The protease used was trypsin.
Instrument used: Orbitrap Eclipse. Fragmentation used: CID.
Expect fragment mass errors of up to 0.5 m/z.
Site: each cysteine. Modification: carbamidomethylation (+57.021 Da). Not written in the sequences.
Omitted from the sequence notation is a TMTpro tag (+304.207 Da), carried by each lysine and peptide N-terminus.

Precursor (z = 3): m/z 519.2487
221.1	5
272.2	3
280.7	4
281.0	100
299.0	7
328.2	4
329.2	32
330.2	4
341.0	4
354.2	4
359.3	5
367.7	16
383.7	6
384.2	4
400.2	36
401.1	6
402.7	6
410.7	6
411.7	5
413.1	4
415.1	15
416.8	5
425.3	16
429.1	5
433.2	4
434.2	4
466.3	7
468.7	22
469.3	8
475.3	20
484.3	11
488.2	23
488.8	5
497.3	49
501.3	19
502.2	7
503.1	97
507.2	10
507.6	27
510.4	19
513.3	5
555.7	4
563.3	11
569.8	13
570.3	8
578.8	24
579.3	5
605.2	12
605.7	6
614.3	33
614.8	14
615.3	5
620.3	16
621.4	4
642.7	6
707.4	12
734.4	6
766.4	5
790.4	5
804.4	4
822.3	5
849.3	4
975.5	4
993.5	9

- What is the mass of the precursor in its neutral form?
  A neutral mass of 1554.724 Da follows from (m/z − 1.00728) × 3.

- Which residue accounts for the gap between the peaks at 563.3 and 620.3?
  gap=57.0; residue=glycine (G); residue mass=57.0

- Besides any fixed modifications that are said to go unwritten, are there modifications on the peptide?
  Negative.

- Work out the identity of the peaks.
  y(2) (272.2), y(3) (329.2), y(7)++ (354.2), b(4)++ (367.7), y(4) (400.2), y(4) 13C (401.1), b(5)++ (425.3), b(1) (434.2), b(6)++ (468.7), b(7)-H2O++ (488.2), b(7)++ (497.3), y(5) (563.3), b(8)-H2O++ (569.8), b(8)++ (578.8), b(3) or b(9)-H2O++ (605.2), b(9)++ (614.3), y(6) (620.3), y(6) 13C (621.4), y(7) (707.4), b(4) (734.4), y(8)-H2O (804.4), y(8) (822.3), b(7) (993.5)

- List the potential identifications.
  EGNEDSGYAGPR
Estimated probability: 0.99

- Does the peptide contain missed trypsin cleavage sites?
  None present.